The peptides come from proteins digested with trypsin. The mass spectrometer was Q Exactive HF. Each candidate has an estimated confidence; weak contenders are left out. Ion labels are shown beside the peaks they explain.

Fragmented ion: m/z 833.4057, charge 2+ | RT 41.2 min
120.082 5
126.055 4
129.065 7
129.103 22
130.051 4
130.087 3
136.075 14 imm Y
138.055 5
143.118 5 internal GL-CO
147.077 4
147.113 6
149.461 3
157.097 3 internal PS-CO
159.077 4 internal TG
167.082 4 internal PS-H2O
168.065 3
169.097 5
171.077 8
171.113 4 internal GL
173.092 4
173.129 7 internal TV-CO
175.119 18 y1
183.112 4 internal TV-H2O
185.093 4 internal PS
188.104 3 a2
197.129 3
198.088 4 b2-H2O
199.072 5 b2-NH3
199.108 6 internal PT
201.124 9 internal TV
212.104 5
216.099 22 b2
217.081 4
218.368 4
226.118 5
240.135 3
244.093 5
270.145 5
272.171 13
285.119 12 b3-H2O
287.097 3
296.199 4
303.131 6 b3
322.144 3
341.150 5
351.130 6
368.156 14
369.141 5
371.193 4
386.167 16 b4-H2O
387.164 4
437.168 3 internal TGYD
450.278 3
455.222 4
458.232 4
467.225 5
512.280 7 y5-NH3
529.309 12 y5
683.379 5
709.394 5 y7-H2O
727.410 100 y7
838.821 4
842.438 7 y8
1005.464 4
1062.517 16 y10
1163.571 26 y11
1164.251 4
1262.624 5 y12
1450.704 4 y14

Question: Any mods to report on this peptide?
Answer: Modifications to report: none.

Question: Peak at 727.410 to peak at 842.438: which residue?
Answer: Subtraction gives 115.028, which matches the residue mass of aspartate (D) (115.027).

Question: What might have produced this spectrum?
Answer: {"TNSTVTGYDPTPSGLR": 0.99}

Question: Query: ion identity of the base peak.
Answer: m/z 727.410 is y7: the last 7 residues (PTPSGLR), charge 1+.

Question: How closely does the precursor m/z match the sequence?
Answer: Error in ppm: -2.2 (calculated m/z 833.4076).

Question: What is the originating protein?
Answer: Malate dehydrogenase (CNMCM8927_004956, A0AAN5YW81, Aspergillus lentulus), residues 72 to 87; it is shared, with other genes numbering 2.

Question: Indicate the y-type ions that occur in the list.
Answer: y1, y5, y7, y8, y10, y11, y12 and y14.